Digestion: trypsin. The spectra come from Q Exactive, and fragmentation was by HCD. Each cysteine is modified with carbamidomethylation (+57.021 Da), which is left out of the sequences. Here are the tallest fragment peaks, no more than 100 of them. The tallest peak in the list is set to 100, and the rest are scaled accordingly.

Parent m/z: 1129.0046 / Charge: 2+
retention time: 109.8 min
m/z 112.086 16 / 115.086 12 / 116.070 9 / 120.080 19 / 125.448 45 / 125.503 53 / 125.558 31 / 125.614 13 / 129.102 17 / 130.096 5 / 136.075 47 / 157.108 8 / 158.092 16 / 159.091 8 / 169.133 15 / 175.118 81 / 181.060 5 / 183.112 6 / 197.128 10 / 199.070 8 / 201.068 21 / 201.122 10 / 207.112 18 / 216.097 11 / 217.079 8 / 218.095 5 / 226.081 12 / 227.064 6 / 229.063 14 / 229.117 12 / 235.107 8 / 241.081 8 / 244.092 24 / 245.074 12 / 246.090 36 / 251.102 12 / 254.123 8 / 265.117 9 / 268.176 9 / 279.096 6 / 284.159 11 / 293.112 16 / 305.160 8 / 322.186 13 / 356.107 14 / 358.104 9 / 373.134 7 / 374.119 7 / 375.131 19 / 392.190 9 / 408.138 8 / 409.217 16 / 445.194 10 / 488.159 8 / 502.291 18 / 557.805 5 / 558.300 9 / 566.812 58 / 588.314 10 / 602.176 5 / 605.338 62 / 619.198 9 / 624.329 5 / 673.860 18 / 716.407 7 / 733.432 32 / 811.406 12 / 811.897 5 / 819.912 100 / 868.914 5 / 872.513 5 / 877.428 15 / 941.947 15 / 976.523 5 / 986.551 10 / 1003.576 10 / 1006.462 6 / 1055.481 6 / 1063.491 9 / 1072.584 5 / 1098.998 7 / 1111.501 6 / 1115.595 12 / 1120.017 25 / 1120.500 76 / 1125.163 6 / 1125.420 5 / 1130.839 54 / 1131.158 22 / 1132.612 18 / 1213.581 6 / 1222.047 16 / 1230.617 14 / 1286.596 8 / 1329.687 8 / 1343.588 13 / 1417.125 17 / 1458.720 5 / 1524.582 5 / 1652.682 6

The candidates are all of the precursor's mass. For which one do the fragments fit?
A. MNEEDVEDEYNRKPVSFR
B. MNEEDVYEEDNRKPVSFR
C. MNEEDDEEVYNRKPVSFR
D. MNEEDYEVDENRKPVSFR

Candidate D: MNEEDYEVDENRKPVSFR.

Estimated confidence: very strong, 99%
Matched peaks: Imm-R-NH3 (112.086), Imm-F (120.080), Imm-Y (136.075), y1-H2O (157.108), y1-NH3 (158.092), int. PV-CO (169.133), y1 (175.118), int. PV (197.128), int. EV-CO (201.122), int. SF-CO (207.112), int. NE-CO (216.097), int. ED-CO (217.079), a2 (218.095), int. NE-H2O (226.081), int. ED-H2O (227.064), b2-NH3 (229.063), int. EV (229.117), int. SF (235.107), int. NE (244.092), int. ED (245.074), b2 (246.090), int. DY-CO (251.102), int. YE-CO (265.117), int. DY (279.096), int. PVS (284.159), int. YE (293.112), y2-NH3 (305.160), y2 (322.186), int. EED-H2O (356.107), b3-NH3 (358.104), int. NEE (373.134), int. EED (374.119), b3 (375.131), y3-NH3 (392.190), int. EDY (408.138), y3 (409.217), int. NEED (488.159), y9-H2O(2+) (557.805), y9-NH3(2+) (558.300), y9(2+) (566.812), y5-NH3 (588.314), b5-NH3 (602.176), y5 (605.338), b5 (619.198), y10(2+) (624.329), y11(2+) (673.860), y6-NH3 (716.407), y6 (733.432), y13-NH3(2+) (811.406), y13(2+) (819.912), y14-NH3(2+) (868.914), y7-NH3 (872.513), y14(2+) (877.428), y15(2+) (941.947), y8-NH3 (986.551), y8 (1003.576), y16(2+) (1006.462), y17(2+) (1063.491), y9-NH3 (1115.595), parent-NH3(2+) (1120.500), y9 (1132.612), y10-NH3 (1230.617), y11-NH3 (1329.687), y12-NH3 (1458.720), b12 (1524.582), b13 (1652.682)